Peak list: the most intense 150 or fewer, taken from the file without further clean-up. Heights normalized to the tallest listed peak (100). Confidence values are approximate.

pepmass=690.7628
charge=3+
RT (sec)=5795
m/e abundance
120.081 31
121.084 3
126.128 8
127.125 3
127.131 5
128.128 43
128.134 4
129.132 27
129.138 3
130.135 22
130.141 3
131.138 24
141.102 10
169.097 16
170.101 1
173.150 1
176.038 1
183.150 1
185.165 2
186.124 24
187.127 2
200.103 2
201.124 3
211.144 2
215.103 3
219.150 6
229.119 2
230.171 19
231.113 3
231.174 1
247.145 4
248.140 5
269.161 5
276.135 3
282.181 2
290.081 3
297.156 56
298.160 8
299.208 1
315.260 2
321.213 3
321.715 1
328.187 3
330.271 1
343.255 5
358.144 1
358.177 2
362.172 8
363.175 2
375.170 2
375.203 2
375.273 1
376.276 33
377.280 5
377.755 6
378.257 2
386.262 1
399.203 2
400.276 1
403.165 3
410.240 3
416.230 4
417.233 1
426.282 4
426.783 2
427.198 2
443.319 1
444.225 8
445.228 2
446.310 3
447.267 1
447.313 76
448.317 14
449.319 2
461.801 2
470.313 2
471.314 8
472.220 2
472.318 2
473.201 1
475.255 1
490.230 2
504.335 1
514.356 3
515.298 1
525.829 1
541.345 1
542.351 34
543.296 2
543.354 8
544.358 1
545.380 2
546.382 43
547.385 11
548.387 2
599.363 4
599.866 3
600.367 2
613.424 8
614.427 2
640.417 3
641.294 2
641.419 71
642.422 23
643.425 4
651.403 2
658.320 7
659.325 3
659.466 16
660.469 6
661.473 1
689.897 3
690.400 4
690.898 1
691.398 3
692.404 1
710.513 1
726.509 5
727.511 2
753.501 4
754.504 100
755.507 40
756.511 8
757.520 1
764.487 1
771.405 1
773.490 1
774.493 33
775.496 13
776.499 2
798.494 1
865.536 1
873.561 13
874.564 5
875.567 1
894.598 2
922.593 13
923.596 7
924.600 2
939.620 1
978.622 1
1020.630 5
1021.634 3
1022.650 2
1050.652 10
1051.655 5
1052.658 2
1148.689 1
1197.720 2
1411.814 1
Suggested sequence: (+229.16)-LGAAVLPAQFVDLVAK(+229.16)
Confidence: 99%
Chemical formula: C92[13C]8H166N20[15N]2O24 | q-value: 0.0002 | Measured neutral mass: 2069.267 Da | Residues whose order the peaks leave open: P7-A8
Fragment matches: 120.08 = imm(F), 121.08 = imm(F) isotope, 126.13 = reporter ion, 127.13 = reporter ion, 127.13 = reporter ion, 128.13 = reporter ion, 128.13 = reporter ion, 129.13 = reporter ion, 129.14 = reporter ion, 130.14 = reporter ion, 130.14 = reporter ion, 131.14 = reporter ion, 141.10 = PA-CO internal, 169.10 = PA internal, 170.10 = PA internal isotope, 183.15 = LP-CO internal, 200.10 = AQ internal, 201.12 = DL-CO internal, 211.14 = LP internal, 215.10 = VD internal, 219.15 = FV-CO internal, 229.12 = DL internal, 230.17 = intact tag, 231.17 = intact tag isotope, 247.15 = FV internal, 248.14 = QF-CO internal, 276.14 = QF internal, 282.18 = LPA internal, 297.16 = PAQ internal, 298.16 = PAQ internal isotope, 315.26 = a1, 328.19 = VDL internal, 343.26 = b1, 362.17 = FVD internal, 363.18 = FVD internal isotope, 375.20 = QFV internal, 376.28 = y1, 377.28 = y1 isotope, 400.28 = b2, 410.24 = LPAQ internal, 443.32 = a3, 444.23 = PAQF internal, 445.23 = PAQF internal isotope, 447.31 = y2, 448.32 = y2 isotope, 449.32 = y2 2nd isotope, 471.31 = b3, 472.32 = b3 isotope, 475.26 = FVDL internal, 490.23 = QFVD internal, 514.36 = a4, 542.35 = b4, 543.30 = PAQFV internal, 543.35 = b4 isotope, 544.36 = b4 2nd isotope, 546.38 = y3, 547.39 = y3 isotope, 548.39 = y3 2nd isotope, 613.42 = a5, 614.43 = a5 isotope, 641.42 = b5, 642.42 = b5 isotope, 643.43 = b5 2nd isotope, 658.32 = PAQFVD internal, 659.33 = PAQFVD internal isotope, 659.47 = y4, 660.47 = y4 isotope, 661.47 = y4 2nd isotope, 726.51 = a6, 727.51 = a6 isotope, 754.50 = b6, 755.51 = b6 isotope, 756.51 = b6 2nd isotope, 757.52 = b6 3rd isotope, 774.49 = y5, 775.50 = y5 isotope, 776.50 = y5 2nd isotope, 873.56 = y6, 874.56 = y6 isotope, 875.57 = y6 2nd isotope, 894.60 = a8, 922.59 = b8, 923.60 = b8 isotope, 924.60 = b8 2nd isotope, 1020.63 = y7, 1021.63 = y7 isotope, 1022.65 = a9, 1050.65 = b9, 1051.66 = b9 isotope, 1052.66 = b9 2nd isotope, 1148.69 = y8, 1197.72 = b10, 1411.81 = b12

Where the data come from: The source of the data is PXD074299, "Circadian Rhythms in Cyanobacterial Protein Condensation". The sample was obtained from Synechococcus elongatus PCC 7942 = FACHB-805. Recorded for this sample: strain: PCC 7942; time: dusk; extract: insoluble pellet fraction. For digestion, trypsin was used. These are HCD spectra acquired on Orbitrap Fusion Lumos.